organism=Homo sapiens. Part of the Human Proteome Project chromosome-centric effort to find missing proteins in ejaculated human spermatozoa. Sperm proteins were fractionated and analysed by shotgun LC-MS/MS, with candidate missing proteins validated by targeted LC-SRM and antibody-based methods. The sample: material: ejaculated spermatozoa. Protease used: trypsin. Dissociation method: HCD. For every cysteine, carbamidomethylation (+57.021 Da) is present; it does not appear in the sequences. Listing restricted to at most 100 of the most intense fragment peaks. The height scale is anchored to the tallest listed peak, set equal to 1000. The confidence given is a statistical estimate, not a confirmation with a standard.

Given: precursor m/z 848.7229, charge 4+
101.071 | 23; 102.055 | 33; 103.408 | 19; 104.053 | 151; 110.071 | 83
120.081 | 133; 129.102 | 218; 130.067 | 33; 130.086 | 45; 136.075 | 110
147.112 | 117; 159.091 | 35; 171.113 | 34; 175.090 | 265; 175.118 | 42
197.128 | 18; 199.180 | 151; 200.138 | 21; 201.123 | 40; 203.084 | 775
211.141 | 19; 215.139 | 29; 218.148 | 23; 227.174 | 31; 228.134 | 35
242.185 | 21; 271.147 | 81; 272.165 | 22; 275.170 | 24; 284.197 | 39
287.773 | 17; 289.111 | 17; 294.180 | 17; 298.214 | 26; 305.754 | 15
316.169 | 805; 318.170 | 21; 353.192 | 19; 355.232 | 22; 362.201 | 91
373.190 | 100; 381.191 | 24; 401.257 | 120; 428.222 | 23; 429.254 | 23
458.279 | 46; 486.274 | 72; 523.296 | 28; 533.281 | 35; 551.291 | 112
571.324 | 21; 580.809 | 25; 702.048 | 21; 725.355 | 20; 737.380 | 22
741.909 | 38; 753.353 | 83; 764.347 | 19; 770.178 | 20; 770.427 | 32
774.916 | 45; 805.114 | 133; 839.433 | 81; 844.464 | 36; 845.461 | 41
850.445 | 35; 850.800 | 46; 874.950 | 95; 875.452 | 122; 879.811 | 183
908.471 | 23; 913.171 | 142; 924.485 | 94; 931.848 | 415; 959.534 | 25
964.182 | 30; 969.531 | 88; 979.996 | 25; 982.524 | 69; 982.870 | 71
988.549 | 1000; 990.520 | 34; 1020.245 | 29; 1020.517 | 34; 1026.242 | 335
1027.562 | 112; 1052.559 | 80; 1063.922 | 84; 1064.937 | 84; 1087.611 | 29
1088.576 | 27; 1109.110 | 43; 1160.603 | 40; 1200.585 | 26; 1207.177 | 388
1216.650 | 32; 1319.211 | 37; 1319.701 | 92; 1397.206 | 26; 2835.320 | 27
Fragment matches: y1 +K (147.112), y2 +A (218.148), y3 +G (275.170), y4 +S (362.201), y10^2 (458.279), y12 +NM (1160.603), y12^2 (580.809), y15^2 +QFL (774.916), y16^2 +E (839.433), y17^2 +A (874.950), y18^2 +V (924.485), y20^2 +KQ (1052.559), y20^3 (702.048), y21^2 +L (1109.110), y23^2 +PV (1207.177), y23^3 (805.114), y24^3 +H (850.800), y25^2 +S (1319.211), y25^3 (879.811), y27^3 +GV (931.848), y28^3 +L (969.531), y29^3 +G (988.549), y30^3 +I (1026.242), y31^3 +L (1063.922), y32^3 +A (1087.611), b2 +MA (203.084), b3 +L (316.169), b4 +I (429.254), b5 +G (486.274), y1-H2O (129.102), y1-NH3 (130.086), y2-H2O (200.138), y2-NH3 (201.123), y19-NH3^2 (979.996), a2 (175.090), a4 (401.257), prec-NH3^4 (844.464), internal IG (171.113), internal PV (197.128), internal LI-CO (199.180), internal LI (227.174), internal QV (228.134), internal LK (242.185), internal LIG (284.197), internal ALI (298.214), internal ALIG (355.232), imm Q (101.071), imm E (102.055), imm M (104.053), imm H (110.071), imm F (120.081), y17^2 iso1 (875.452)
Top hit: MALIGLGVSHPVLKQVAEQFLNMRGGLGLSGAK [0.99]
Modifications: none; Molecular formula: C151H255N43O41S2; Monoisotopic mass: 3390.8632 Da; Matched intensity: 77%; Cleavages seen: 21 of 32; From protein: Cytochrome b-c1 complex subunit 2, mitochondrial (UQCRC2, P22695); Observed mass: 3390.862 Da; Residues whose order the peaks leave open: G7-V8, P11-V12, K14-Q15, Q19-L21, N22-M23, R24-L29